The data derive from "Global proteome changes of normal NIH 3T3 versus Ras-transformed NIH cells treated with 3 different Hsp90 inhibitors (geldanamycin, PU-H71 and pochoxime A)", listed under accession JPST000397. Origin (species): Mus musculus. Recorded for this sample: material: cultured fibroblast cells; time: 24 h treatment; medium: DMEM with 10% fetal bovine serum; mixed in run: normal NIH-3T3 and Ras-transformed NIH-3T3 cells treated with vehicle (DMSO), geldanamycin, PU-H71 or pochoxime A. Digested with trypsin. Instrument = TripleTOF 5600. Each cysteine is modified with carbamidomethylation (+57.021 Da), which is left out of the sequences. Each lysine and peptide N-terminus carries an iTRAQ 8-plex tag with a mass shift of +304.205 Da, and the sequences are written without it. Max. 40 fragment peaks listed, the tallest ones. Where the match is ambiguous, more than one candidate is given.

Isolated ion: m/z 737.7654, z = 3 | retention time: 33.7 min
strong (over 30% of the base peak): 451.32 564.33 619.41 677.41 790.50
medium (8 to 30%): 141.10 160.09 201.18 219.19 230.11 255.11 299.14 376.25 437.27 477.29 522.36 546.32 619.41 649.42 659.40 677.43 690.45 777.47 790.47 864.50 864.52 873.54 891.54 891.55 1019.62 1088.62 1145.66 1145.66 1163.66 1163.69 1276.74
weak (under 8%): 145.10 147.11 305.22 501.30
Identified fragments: 230.11 = internal-TQ, 305.22 = cleaved tag, 376.25 = b1, 451.32 = y1, 477.29 = b2, 522.36 = y2, 546.32 = b3-H2O, 564.33 = b3, 619.41 = y3, 649.42 = a4, 659.40 = b4-H2O, 677.41 = b4, 690.45 = y4, 777.47 = y5, 790.50 = b5, 864.52 = y6, 873.54 = b6-H2O, 891.54 = b6, 1019.62 = b7, 1088.62 = b8-H2O, 1145.66 = b9-H2O, 1163.66 = b9, 1276.74 = b10
Peptide call: ATSLLTQSGLASSAPAK (prob. 0.99)
Modified residues: only the fixed ones | Calculated monoisotopic mass: 2210.2732 Da | Bond coverage: 15 of 16 | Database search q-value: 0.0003 | Organism: Mus musculus | Order not fixed by the main ion series: S8-G9